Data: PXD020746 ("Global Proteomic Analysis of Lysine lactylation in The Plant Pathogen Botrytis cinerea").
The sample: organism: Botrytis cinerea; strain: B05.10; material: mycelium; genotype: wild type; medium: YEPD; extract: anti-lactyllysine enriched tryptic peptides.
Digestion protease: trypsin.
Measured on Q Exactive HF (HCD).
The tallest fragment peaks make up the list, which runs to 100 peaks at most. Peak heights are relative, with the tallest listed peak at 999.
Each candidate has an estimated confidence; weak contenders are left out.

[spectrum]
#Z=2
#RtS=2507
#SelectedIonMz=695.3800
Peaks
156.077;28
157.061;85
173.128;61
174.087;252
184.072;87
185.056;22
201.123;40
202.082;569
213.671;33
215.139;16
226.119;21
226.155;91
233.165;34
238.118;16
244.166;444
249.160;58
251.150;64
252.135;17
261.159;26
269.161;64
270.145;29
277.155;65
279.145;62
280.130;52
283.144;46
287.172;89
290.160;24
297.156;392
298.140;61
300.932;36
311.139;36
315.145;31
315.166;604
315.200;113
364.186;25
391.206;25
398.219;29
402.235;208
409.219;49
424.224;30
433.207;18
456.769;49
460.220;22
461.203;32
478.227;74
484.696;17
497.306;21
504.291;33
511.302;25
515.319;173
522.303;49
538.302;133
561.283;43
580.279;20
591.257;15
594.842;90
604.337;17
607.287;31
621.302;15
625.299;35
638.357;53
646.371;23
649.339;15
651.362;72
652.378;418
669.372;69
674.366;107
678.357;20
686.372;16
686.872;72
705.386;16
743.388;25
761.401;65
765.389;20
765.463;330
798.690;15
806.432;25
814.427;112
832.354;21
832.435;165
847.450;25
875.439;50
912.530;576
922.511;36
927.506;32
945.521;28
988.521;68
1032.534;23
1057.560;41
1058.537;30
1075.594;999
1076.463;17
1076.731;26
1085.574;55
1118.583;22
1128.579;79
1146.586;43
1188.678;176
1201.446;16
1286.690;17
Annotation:
- 1075.594: y9
- 315.166: b3
- 912.530: y8
- 202.082: b2
- 244.166: y2
- 652.378: y6
- 297.156: b3-H2O
- 765.463: y7
- 174.087: a2
- 402.235: y4
- 1188.678: y10
- 515.319: y5
- 538.302: y9²⁺
- 315.200: y3
- 226.155: y2-H2O
- 594.842: y10²⁺
- 287.172: a3
- 184.072: b2-H2O
- 1128.579: b10-H2O
- 478.227: b4
- 686.872: prec-NH3²⁺
- 988.521: b8
- 277.155: internal-IY
- 251.150: internal-LH
- 298.140: b3-NH3
- 173.128: internal-SI-CO
- 249.160: internal-IY-CO
- 638.357: y11²⁺
- 875.439: b7
- 456.769: y8²⁺
- 409.219: internal-HLSA
- 283.144: internal-YF-CO
- 1146.586: b10
- 561.283: internal-YFLH
- 201.123: internal-SI
- 311.139: internal-YF
- 625.299: b5
- 233.165: internal-FL-CO
- 461.203: b4-NH3
- 607.287: b5-H2O
- 424.224: internal-IYF
- 1058.537: b9-NH3
- 398.219: internal-FLH
- 261.159: internal-FL
- 847.450: a7
- 364.186: internal-SIY
- 511.302: internal-FLHL
- 185.056: b2-NH3
- 460.220: b4-H2O
- 497.306: y5-H2O
- 686.372: prec-H2O²⁺
Top candidate: NSIYFLHLSAPK - very high, 99%
PTMs: none; Molecular formula: C66H100N16O17; Theoretical neutral mass: 1388.7452 Da; Precursor error: +0.2 ppm; Intensity explained: 80%; Bond coverage: 10 of 11; Neutral mass: 1388.745 Da; Order not fixed by the main ion series: P11-K12